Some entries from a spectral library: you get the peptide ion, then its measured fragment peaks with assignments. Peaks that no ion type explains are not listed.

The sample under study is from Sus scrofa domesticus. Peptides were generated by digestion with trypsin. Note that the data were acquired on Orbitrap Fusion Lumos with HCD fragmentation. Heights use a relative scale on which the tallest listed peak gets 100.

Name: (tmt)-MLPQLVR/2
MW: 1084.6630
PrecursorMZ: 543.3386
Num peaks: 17
158.092 9 y_1-NH3
175.119 47 y_1
230.170 100 intact tag
257.160 6 y_2-NH3
333.216 9 a_1
339.203 19 int. LPQ
361.211 26 b_1
438.271 7 int. PQLV
446.300 8 a_2
474.295 56 b_2
595.356 13 y_5-NH3
612.382 22 y_5
671.411 9 a_4
699.406 40 b_4
725.466 12 y_6
784.495 7 a_5
812.490 12 b_5
ID confidence: confident

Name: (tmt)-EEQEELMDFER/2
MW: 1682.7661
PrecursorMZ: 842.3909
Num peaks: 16
120.081 9 immonium F
158.092 3 y_1-NH3
175.119 18 y_1
230.170 100 intact tag
331.218 28 a_1
359.213 9 b_1
451.230 19 y_3
460.260 3 a_2
488.255 7 b_2
588.320 3 a_3
616.314 8 b_3
745.356 13 b_4
810.380 3 y_6
874.398 17 b_5
987.482 5 b_6
1233.549 5 b_8
ID confidence: confident

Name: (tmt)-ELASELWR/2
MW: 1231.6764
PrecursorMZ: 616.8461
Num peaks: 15
158.092 21 y_1-NH3
159.091 19 immonium W
175.119 72 y_1
230.170 68 intact tag
331.217 10 a_1
344.171 10 y_2-NH3
359.212 17 b_1
472.296 12 b_2
474.282 10 y_3
543.333 14 b_3
672.351 100 y_5-H2O
731.413 11 a_5
759.406 52 b_5
872.491 9 b_6
874.475 12 y_7
ID confidence: confident

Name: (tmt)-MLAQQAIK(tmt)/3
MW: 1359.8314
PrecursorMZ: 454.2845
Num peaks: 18
200.103 4 int. AQ
230.170 55 intact tag
333.215 17 a_1
359.249 3 y_1-NH3
361.211 62 b_1
376.276 92 y_1
446.300 15 a_2
474.295 100 b_2
489.360 46 y_2
517.337 10 a_3
545.332 80 b_3
560.397 23 y_3
645.395 7 a_4
671.429 6 y_4-NH3
673.390 27 b_4
688.455 3 y_4
784.421 2 b_5-NH3
801.448 5 b_5
ID confidence: confident

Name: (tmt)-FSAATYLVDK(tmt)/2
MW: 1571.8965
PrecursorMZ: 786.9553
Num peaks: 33
120.081 5 immonium F
136.075 8 immonium Y
230.170 100 intact tag
237.123 2 int. TY-CO
265.118 3 int. TY
349.243 12 a_1
376.276 49 y_1
377.239 17 b_1
436.276 7 a_2
464.271 20 b_2
491.303 14 y_2
507.313 10 a_3
517.298 3 b_3-H2O
535.308 22 b_3
578.350 5 a_4
590.371 13 y_3
606.345 26 b_4
679.398 6 a_5
689.382 9 b_5-H2O
703.455 9 y_4
707.392 28 b_5
842.460 9 a_6
852.445 11 b_6-H2O
866.518 7 y_5
870.455 21 b_6
955.545 2 a_7
967.565 5 y_6
983.539 15 b_7
1038.603 4 y_7
1082.606 4 b_8
1109.638 3 y_8
1196.671 3 y_9
1197.635 6 b_9
ID confidence: confident